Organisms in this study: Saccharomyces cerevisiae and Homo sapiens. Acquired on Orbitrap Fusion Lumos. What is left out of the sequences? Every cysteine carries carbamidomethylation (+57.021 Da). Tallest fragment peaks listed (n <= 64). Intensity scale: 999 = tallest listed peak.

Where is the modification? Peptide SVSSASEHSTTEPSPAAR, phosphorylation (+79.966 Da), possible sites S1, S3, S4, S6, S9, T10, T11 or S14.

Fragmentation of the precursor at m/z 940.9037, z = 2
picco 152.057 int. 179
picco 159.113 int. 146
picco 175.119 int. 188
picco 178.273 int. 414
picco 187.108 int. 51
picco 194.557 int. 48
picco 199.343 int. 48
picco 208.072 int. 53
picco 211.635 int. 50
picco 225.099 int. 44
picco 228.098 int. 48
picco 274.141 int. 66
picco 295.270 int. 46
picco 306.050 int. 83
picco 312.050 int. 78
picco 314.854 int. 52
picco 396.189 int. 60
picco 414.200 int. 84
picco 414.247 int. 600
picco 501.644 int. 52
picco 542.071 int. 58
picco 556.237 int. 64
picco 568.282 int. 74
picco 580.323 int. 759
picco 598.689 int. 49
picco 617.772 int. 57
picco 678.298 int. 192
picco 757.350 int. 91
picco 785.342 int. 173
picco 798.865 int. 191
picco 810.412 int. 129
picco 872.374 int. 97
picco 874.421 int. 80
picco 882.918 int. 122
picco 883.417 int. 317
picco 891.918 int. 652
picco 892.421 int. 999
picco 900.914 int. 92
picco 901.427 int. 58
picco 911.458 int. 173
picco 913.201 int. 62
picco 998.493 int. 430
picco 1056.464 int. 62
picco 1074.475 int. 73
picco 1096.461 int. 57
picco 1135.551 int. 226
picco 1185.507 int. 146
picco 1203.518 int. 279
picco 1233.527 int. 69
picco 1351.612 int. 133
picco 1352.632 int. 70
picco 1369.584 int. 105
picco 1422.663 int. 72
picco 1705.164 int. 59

There is a fit between y6+ at 678.298, b11+ at 1074.475 and b12+ at 1203.518 and S14, and none between y6+ at 678.298, b11+ at 1074.475 and b12+ at 1203.518 and T11. For y6+ at 678.298, b11+ at 1074.475 and b12+ at 1203.518, S14 gives a match and placement on T10 gives none. Compatible with y6+ at 678.298, b9+ at 872.374 and b12+ at 1203.518: S14. Not compatible: S9. The position is S14, as in SVSSASEHSTTEPS(ph)PAAR.

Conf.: 99%
Ion assignments: y1+ 175.119; y4+ 414.247; y6+ 678.298; y10+ 1096.461; y11+ 1233.527; b2+ 187.108; b3+ 274.141; b8+ 785.342; b9+ 872.374; b11+ 1074.475; b12+ 1203.518; y6-H3PO4+ 580.323; y8-H3PO4+ 810.412; y9-H3PO4+ 911.458; y10-H3PO4+ 998.493; y11-H3PO4+ 1135.551; y11-H3PO4++ 568.282; y14-H3PO4+ 1422.663; y16-H3PO4++ 798.865; b5-H2O+ 414.200; b11-H2O+ 1056.464; b12-H2O+ 1185.507; b14-H3PO4+ 1369.584; a2+ 159.113; a8+ 757.350; parent-H3PO4++ 891.918; internal-HS 225.099; parent-H3PO4++ 13C 892.421